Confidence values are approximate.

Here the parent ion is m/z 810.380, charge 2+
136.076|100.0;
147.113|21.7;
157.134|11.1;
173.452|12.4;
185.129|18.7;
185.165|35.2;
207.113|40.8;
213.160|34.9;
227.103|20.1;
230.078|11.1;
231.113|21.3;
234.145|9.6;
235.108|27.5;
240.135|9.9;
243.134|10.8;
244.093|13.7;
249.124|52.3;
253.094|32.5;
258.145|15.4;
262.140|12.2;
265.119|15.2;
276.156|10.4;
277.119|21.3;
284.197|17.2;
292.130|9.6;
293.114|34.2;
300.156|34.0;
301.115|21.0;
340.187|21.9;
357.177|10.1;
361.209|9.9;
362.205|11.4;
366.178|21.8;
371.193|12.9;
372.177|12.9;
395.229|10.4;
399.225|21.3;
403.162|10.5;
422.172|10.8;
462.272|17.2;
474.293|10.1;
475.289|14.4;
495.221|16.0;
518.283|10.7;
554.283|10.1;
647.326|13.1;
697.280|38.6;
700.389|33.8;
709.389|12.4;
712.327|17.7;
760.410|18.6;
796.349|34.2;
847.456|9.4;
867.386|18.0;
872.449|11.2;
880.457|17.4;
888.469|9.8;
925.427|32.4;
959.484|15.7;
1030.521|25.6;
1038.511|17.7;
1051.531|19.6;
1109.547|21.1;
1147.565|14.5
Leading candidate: EFYEYQLEEIEK [99%]
Elemental formula: C75H106N14O26 | Intensity explained: 26% | Bonds covered: 8 of 11 | Species: Fusobacterium nucleatum | Measured neutral mass: 1618.745 Da
Fragment assignments: {"y(1)": 147.11, "y(2)": 276.16, "y(4)": 518.28, "y(5)": 647.33, "y(6)": 760.41, "y(7)": 888.47, "y(8)": 1051.53, "b(2)": 277.12, "y(2)-H2O": 258.15, "b(3)-H2O": 422.17, "a(2)": 249.12, "int. QLE": 371.19, "int. LEE": 372.18, "Y immonium": 136.08}

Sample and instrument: Organism(s): Fusobacterium nucleatum subsp. nucleatum ATCC 23726. Recorded for this sample: strain: ATCC 23726; material: cells; genome: NZ_CP028109.1. The peptides come from proteins digested with trypsin. The fragmentation method was HCD, and the measurements were made on Orbitrap Fusion.